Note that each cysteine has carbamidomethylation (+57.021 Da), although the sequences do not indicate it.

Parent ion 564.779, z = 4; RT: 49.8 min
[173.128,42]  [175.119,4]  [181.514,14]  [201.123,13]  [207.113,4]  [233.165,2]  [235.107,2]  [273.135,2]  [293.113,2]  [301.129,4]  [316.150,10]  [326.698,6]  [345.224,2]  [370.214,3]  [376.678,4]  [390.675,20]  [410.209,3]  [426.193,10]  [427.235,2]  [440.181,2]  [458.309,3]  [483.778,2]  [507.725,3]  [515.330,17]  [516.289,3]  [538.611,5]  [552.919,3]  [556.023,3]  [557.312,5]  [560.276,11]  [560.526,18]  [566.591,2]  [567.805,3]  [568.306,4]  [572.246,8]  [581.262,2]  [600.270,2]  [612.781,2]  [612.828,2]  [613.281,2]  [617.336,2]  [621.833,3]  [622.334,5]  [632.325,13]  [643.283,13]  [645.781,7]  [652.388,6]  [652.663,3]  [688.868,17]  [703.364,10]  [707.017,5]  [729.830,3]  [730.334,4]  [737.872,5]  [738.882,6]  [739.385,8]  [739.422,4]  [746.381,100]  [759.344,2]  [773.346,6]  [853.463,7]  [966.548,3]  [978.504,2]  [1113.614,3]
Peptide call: HYNIDHAYEFINSHGLAVR, 99%
Share of listed intensity explained: 47%
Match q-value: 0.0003
Order not shown by the fragments: N3-D5, A17-V18
Assignments: 175.119 = y1, 345.224 = y3, 458.309 = y4, 515.330 = y5, 652.388 = y6, 326.698 = y6 2+, 739.422 = y7, 370.214 = y7 2+, 853.463 = y8, 427.235 = y8 2+, 966.548 = y9, 483.778 = y9 2+, 1113.614 = y10, 557.312 = y10 2+, 621.833 = y11 2+, 703.364 = y12 2+, 738.882 = y13 2+, 538.611 = y14 3+, 652.663 = y17 3+, 707.017 = y18 3+, 301.129 = b2, 643.283 = b5, 390.675 = b6 2+, 426.193 = b7 2+, 507.725 = b8 2+, 572.246 = b9 2+, 645.781 = b10 2+, 759.344 = b12 2+, 581.262 = b14 3+, 600.270 = b15 3+, 612.828 = y11-H2O 2+, 273.135 = a2, 560.276 = prec-H2O 4+, 560.526 = prec-NH3 4+, 207.113 = int(AY-CO), 235.107 = int(AY), 293.113 = int(YE), 440.181 = int(YEF), 622.334 = y11 2+ M+1, 739.385 = y13 2+ M+1

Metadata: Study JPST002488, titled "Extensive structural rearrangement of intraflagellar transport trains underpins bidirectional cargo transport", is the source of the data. The biological material was derived from Chlamydomonas reinhardtii. The sample: strain: CC-4422 (dhc1b-3, mt+); genotype: dhc1b-3 temperature-sensitive dynein-2 heavy chain mutant; material: cilia; treatment: 34 °C for 10 hours, in situ DSSO cross-linking; medium: Tris-acetate-phosphate (TAP); extract: DSSO cross-linked peptides, size exclusion chromatography fraction; fraction: SEC B12. Protease for the digest: trypsin. Analysis was carried out on Orbitrap Eclipse.